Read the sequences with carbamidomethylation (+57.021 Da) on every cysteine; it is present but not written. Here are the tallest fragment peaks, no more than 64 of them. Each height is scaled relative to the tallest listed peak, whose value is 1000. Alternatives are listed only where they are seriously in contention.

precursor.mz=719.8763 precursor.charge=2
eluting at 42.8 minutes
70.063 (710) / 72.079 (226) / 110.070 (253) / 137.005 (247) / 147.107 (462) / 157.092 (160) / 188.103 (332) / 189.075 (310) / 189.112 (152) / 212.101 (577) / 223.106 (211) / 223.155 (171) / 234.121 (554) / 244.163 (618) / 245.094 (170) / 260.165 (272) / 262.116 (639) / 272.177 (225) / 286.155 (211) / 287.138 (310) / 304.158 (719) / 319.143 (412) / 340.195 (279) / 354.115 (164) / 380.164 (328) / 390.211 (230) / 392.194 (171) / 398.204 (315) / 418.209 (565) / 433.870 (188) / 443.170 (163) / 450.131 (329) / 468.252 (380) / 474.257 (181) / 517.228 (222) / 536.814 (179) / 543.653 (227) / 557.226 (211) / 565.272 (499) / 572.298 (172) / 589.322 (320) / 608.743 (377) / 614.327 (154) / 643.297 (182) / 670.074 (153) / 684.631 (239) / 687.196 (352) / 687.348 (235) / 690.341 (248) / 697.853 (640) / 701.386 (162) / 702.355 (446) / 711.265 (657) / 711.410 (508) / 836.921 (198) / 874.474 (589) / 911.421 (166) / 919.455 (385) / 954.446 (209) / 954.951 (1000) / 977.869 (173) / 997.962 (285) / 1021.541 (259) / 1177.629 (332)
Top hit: NFGVFYPNKQPK
Estimated confidence: 0.99
Lower-ranked matches: none found
Modifications: none
Formula: C69H99N17O17
Monoisotopic mass: 1437.7405 Da
Mass error: -1.7 ppm
Explained intensity: 35%
Backbone bonds with an ion: 6 of 11
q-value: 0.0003
Residues whose order the peaks leave open: N1-F2, P7-Q10, P11-K12
Peak identities: 244.163 -> y2, 711.410 -> y6, 874.474 -> y7, 1021.541 -> y8, 1177.629 -> y10, 589.322 -> y10^2+, 262.116 -> b2, 319.143 -> b3, 418.209 -> b4, 565.272 -> b5, 245.094 -> b2-NH3, 234.121 -> a2, 390.211 -> a4, 340.195 -> int(PNK), 468.252 -> int(PNKQ), 70.063 -> Imm-P, 72.079 -> Imm-V

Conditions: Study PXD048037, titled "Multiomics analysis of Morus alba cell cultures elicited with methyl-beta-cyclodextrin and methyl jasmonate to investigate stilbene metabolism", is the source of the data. Derived from Morus alba. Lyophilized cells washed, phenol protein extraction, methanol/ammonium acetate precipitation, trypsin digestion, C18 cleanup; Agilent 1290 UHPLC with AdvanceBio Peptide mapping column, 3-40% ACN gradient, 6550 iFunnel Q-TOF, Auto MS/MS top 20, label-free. Recorded for this sample: material: suspension culture cells; extract: total protein, phenol extraction, tryptic digest. Protein cleavage by trypsin. MS/MS on 6550 iFunnel Q-TOF LC/MS, fragmentation by CID.